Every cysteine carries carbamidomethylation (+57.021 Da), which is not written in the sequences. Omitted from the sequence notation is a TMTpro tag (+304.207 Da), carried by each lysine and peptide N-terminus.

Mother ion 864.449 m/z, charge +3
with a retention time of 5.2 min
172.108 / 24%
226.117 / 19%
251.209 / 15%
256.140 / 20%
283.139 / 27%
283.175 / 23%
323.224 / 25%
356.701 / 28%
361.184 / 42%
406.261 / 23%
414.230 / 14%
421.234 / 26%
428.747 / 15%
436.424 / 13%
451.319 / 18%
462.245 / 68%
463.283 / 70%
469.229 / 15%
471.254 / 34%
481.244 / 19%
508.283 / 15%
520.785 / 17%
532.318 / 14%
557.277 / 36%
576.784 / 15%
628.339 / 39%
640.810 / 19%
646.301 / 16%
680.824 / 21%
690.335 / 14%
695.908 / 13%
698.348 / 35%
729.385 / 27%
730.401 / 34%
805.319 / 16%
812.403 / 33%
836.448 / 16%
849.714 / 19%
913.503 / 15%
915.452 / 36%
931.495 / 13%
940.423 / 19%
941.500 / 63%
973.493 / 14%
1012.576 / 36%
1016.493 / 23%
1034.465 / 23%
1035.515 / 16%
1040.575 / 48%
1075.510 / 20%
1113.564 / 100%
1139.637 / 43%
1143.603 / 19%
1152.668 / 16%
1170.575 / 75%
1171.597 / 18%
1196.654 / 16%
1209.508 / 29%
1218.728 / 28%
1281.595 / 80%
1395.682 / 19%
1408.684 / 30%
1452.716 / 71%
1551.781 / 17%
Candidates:
1) TGPP[Oxidation]GPGGVVGPQGPTGETGPIGER - likely
Precursor neutral mass: 2590.325 Da
Marked peaks: 361.18 y3, 628.34 y6, 729.39 y7, 915.45 y9, 1016.49 y10, 1113.56 y11, 557.28 y11++, 1170.58 y12, 1395.68 y14, 698.35 y14++, 1452.72 y15, 1551.78 y16, 406.26 b1, 463.28 b2, 730.40 b5, 941.50 b8, 1040.58 b9, 1139.64 b10, 1196.65 b11, 576.78 y12-H2O++, 1281.60 y13-NH3, 640.81 y13-H2O++, 913.50 a8, 1012.58 a9, 226.12 PQ internal, 283.14 GPQ internal

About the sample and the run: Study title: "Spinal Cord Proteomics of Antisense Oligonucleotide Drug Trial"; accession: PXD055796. This sample is of Homo sapiens origin. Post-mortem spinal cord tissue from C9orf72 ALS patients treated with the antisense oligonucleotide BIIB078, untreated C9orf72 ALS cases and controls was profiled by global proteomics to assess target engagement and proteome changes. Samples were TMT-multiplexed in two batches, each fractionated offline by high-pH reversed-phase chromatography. Sample conditions: run type: fraction series; material: spinal cord tissue; extract: high-pH reversed-phase peptide fraction; fraction: 58. Proteins were subjected to digestion with trypsin. Measured on Orbitrap Astral (HCD).